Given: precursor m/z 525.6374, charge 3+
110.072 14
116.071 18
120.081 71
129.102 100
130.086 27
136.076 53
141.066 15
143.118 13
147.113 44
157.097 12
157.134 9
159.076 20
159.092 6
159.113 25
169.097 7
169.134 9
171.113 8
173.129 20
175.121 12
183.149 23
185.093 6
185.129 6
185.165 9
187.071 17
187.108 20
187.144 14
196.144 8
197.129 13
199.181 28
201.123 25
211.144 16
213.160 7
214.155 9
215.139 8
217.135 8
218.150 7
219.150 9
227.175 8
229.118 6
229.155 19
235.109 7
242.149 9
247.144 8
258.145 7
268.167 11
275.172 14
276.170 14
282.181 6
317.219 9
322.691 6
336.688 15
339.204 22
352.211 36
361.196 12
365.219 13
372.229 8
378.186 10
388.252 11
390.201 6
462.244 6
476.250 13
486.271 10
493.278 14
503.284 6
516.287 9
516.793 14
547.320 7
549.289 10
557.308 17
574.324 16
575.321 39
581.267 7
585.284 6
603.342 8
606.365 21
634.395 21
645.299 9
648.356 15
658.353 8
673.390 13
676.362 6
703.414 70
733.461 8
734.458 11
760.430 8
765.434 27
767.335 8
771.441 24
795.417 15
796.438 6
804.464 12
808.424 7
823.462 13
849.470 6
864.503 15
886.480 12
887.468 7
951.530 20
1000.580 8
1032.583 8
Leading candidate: GEFKLPVTPLQFAK (99%)
Modifications: none
Mass error: +2.3 ppm
Intensity explained: 43%
Measured neutral mass: 1573.890 Da
Marked peaks:
  147.113 y1
  218.150 y2
  365.219 y3
  493.278 y4
  247.144 y4^2
  606.365 y5
  703.414 y6
  352.211 y6^2
  804.464 y7
  1000.580 y9
  187.071 b2
  575.321 b5
  336.688 b6^2
  771.441 b7
  129.102 y1-H2O
  130.086 y1-NH3
  201.123 y2-NH3
  476.250 y4-NH3
  557.308 b5-H2O
  951.530 b9-H2O
  159.076 a2
  339.204 int PLQ
  486.271 int PLQF
  120.081 immonium F

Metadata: Species of origin: Maribacter sp. MAR_2009_72. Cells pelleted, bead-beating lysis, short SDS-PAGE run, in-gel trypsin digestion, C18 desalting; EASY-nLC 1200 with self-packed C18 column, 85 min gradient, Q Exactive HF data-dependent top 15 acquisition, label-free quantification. Recorded for this sample: strain: MAR_2009_72 (DSM 29384); material: cells; medium: HaHa_100V with 0.3 g/L casamino acids; treatment: galactose; dose: 2 g/L; time: harvest at OD600 0.25. The digestion used trypsin. The instrument was Q Exactive HF, and the fragmentation method was HCD.